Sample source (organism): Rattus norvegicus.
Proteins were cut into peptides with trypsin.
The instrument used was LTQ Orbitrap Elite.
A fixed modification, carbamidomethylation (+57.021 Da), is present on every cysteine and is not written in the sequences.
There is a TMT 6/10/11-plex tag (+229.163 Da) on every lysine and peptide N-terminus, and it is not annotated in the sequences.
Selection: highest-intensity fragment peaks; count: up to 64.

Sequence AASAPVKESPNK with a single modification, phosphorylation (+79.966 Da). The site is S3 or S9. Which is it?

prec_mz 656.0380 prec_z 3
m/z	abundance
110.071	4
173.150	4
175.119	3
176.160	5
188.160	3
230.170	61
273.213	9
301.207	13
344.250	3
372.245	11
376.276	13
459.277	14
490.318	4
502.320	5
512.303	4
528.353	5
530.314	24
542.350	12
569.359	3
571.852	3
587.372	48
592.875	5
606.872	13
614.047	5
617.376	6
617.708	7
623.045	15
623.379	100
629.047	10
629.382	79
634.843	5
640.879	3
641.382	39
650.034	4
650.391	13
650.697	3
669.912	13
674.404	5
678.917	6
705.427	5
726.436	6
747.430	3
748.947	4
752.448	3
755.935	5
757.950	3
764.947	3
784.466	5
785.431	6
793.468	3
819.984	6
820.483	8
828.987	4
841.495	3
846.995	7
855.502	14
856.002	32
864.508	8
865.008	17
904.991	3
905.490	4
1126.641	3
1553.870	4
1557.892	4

It is S9, and not S3, that fits b3 at 459.277, b4 at 530.314 and b8(2+) at 606.872. Modified at S9: AASAPVKES(ph)PNK.

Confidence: 99%
Peak annotations: whole tag (230.170); a1 (273.213); b1 (301.207); a2 (344.250); b2 (372.245); y1 (376.276); b3 (459.277); y2 (490.318); a4 (502.320); b4-18 (512.303); b4 (530.314); b7(2+) (542.350); y3-18 (569.359); y6-98(2+) (571.852); y3 (587.372); b8(2+) (606.872); p-98(3+) (623.379); b9-98(2+) (641.382); p-18(3+) (650.034); y8-98(2+) (669.912); y9-98(2+) (705.427); b6 (726.436); y10-98(2+) (748.947); y11-98(2+) (784.466); y5-98 (785.431)